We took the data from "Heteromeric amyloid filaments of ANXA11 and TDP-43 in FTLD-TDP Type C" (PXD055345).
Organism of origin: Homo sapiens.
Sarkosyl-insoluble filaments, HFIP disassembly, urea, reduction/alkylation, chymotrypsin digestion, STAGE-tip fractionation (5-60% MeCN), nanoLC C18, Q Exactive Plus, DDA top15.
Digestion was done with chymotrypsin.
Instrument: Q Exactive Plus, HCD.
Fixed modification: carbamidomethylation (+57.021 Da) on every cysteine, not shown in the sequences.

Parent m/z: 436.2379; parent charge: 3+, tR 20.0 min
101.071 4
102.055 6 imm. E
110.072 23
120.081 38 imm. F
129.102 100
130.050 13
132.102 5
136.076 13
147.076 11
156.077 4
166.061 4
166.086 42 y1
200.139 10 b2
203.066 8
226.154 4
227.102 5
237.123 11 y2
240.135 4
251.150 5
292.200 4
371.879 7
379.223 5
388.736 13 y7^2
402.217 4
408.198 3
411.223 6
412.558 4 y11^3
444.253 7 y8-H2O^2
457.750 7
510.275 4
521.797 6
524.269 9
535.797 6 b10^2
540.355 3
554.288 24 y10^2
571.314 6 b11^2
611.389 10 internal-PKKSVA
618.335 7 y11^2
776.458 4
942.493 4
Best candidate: AKSDEPKKSVAF
Certainty: high
Elemental formula: C58H95N15O19
Calculated mass: 1305.6929 Da
Precursor mass error: -0.8 ppm
Share of listed intensity explained: 40%
Cleavages seen: 5 of 11
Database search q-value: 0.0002
Species: Homo sapiens
Neutral mass: 1305.692 Da
Stretches of unproven order: S3-E5, P6-V10